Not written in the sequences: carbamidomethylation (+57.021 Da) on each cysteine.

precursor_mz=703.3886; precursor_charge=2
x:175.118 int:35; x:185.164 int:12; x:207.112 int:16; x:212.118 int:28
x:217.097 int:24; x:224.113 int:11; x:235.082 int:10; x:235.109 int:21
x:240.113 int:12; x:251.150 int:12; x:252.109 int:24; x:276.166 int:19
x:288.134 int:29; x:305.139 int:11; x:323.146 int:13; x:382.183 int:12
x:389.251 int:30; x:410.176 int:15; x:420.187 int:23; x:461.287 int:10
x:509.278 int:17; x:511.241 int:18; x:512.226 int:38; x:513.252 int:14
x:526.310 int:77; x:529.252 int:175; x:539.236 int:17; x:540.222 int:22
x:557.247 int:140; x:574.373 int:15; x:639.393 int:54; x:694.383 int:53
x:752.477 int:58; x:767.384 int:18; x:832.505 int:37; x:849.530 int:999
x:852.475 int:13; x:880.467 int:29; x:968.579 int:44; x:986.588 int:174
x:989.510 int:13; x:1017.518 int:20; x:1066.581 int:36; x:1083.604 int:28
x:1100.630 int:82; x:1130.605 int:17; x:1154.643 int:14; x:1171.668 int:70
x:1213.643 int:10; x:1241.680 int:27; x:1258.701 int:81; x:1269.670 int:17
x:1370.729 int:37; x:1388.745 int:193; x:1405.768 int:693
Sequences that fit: {"FSANHPLLHLTR": "very high"}
Mods: none; Formula: C64H100N20O16; Explained intensity: 88%; Backbone bonds with an ion: 11 of 11; Precursor neutral mass: 1404.763 Da; Order taken from the database: none
Annotated peaks: y7 849.53 | p 1405.77 | a5 529.25 | y8 986.59 | b5 557.25 | y9 1100.63 | y11 1258.70 | y4 526.31 | y10 1171.67 | y6 752.48 | y5 639.39 | p-18^2 694.38 | y8-18 968.58 | y7-17 832.51 | y1 175.12 | y3 389.25 | b8 880.47 | b3-18 288.13 | y9-17 1083.60 | y11-17 1241.68 | b2-18 217.10 | NH internal 252.11 | b4 420.19 | b5-17 540.22 | b2 235.11 | b9 1017.52 | y2 276.17 | b7 767.38 | b10 1130.61 | y4-17 509.28 | b5-18 539.24 | a2 207.11 | SANH internal 410.18 | PLLHL internal 574.37 | y10-17 1154.64 | a8 852.48 | ANH internal 323.15 | LH internal 251.15 | NH-28 internal 224.11 | b11-18 1213.64 | HPLL internal 461.29

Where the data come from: Taxon: Mus musculus. Digestion of the proteins employed trypsin. Spectra from Orbitrap Fusion Lumos. Fragment peaks have been charge-reduced to 1+ wherever their charge could be determined.